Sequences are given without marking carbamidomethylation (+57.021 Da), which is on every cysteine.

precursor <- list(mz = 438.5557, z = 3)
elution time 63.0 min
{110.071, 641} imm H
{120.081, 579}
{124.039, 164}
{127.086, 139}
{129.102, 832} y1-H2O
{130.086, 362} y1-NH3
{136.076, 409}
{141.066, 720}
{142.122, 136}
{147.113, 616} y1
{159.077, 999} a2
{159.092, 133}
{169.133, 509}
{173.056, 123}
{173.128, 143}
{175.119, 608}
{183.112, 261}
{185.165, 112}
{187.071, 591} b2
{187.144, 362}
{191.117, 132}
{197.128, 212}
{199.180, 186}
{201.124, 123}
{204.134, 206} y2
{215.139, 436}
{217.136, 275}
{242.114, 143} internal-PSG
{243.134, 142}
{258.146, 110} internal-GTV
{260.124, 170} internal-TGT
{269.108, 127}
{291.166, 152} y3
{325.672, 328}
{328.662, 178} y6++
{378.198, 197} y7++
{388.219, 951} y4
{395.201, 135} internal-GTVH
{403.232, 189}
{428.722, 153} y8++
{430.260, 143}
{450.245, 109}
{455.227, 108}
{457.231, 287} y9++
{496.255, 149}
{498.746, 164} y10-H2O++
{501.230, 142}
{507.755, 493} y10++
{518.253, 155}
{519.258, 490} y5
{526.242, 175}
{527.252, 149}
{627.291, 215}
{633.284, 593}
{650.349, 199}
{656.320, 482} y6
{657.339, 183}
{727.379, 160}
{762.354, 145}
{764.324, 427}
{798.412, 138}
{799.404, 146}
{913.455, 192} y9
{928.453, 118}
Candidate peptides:
- GEITGTVHMPSGK [99%]
Modifications: none
Chemical formula: C55H92N16O19S
Calculated mass: 1312.6445 Da
Bonds covered: 11 of 12
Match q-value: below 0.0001
Protein's organism: Mus musculus
Observed mass: 1312.645 Da
Order not fixed by the main ion series: G1-E2

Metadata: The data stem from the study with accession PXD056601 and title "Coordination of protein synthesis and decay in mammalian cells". Source organism: Mus musculus. The protease here was trypsin. Instrument: Orbitrap Exploris 480 (fragmentation by HCD).